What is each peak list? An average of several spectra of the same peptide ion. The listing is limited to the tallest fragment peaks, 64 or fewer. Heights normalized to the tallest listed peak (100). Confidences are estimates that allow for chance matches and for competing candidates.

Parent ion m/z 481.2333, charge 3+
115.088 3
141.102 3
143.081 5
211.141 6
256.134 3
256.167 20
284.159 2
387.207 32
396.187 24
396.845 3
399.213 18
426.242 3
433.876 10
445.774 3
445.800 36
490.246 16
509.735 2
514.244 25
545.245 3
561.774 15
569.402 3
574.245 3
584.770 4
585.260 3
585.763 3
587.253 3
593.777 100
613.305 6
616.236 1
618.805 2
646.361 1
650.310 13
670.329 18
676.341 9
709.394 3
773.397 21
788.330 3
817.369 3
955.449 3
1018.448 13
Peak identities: y3 +SHR (399.213) | y4 +D (514.244) | y5 +V (613.305) | y6 +G (670.329) | y7 +M(ox) (817.369) | y9 +SN (1018.448) | y9^2 (509.735) | y10^2 +A (545.245) | y11^2 +P (593.777) | y11^3 (396.187) | y12^2 +L (650.310) | y12^3 (433.876) | b2 +AA (143.081) | b3 +L (256.167) | y11-CH4SO^2 (561.774) | y11-H2O^2 (584.770) | y11-NH3^2 (585.260) | a2 (115.088) | int(LP) (211.141) | int(PAS) (256.134) | y11-NH3^2+i (585.763)
Proposed sequence: AALPASNM(ox)GVDSHR (very high, 99%)
Monoisotopic mass: 1440.6780 Da | Matched intensity: 67% | Backbone bonds with an ion: 9 of 13 | Order taken from the database: S6-N7, S12-R14

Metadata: Sample organism: Zea mays. MS2 fragmentation method: CID.